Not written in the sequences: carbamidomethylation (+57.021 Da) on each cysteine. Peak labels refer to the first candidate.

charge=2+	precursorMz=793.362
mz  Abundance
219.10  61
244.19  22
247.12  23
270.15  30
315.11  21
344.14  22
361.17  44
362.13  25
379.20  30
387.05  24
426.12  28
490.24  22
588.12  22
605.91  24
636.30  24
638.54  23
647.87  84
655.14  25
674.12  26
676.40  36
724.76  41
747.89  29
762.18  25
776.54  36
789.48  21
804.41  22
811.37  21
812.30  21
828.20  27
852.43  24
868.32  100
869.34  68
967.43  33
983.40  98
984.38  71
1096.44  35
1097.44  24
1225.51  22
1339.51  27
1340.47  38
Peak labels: 361.17 y3+ +VSR | 811.37 y7+ | 868.32 y8+ +G | 983.40 y9+ +N(+0.98) | 1096.44 y10+ +L | 1339.51 y12+ +DQ | 247.12 b2+ +M(+15.99)V | 362.13 b3+ +D | 1225.51 b11+ | 244.19 y2-H2O+ | 219.10 a2+ | 344.14 y3-NH3+ or b3-H2O+ | 490.24 y4+ or b4+ | 869.34 y8+ 13C | 984.38 y9+ 13C | 1097.44 y10+ 13C
Hits:
  M(+15.99)VDQLN(+0.98)GFSSEVSR - 85%
Modifications: oxidation on M1 and deamidation on N6; Monoisotopic mass: 1584.7090 Da; Intensity explained: 49%; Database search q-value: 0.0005; Source protein: Methyl-accepting chemotaxis sensory transducer (Tery_4229, Q10WZ4); Species: Trichodesmium erythraeum; Observed mass: 1584.709 Da; Residues the ladder does not order: M1-V2, F8-E11, V12-R14

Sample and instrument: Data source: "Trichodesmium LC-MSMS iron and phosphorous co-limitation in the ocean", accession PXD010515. Origin (species): Trichodesmium erythraeum IMS101. Experimental condition: strain: IMS101. Enzyme used for proteolysis: trypsin. The data come from Orbitrap Fusion. The fragment scans are low resolution (about ±0.5 m/z).